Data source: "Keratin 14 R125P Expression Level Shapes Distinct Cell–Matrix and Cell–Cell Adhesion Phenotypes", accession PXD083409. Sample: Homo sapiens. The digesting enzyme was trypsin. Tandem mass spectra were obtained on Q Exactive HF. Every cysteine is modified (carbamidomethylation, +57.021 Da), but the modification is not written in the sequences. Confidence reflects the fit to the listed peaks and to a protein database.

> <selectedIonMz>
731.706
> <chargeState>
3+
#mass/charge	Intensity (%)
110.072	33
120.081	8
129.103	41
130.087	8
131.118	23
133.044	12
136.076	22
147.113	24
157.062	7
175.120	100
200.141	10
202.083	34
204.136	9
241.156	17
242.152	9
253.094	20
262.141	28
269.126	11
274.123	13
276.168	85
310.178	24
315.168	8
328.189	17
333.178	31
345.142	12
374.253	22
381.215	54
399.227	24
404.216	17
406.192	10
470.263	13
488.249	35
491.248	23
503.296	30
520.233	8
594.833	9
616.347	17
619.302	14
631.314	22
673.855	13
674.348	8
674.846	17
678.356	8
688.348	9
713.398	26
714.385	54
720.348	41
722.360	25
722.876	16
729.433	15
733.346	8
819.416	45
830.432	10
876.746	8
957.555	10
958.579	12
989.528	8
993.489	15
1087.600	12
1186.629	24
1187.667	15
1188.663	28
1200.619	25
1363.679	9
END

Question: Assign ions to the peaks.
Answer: y1 +R at 175.120; y3 +CA at 406.192; y4 +N at 520.233; y5 +V at 619.302; y6 +T at 720.348; y7 +V at 819.416; y9 +GI at 989.528; y11 +PN at 1200.619; y12 +Y at 1363.679; b2 +SN at 202.083; b3 +I at 315.168; b7 at 830.432; b8 +Y at 993.489; b11++ +PNG at 631.314; b8-H2O++ at 488.249; PNG internal at 269.126; Imm-H at 110.072; Imm-C(cam) at 133.044; Imm-Y at 136.076

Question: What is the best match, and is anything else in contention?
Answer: {"SNIQIHHYPNGIVTVNCAR": "99%"}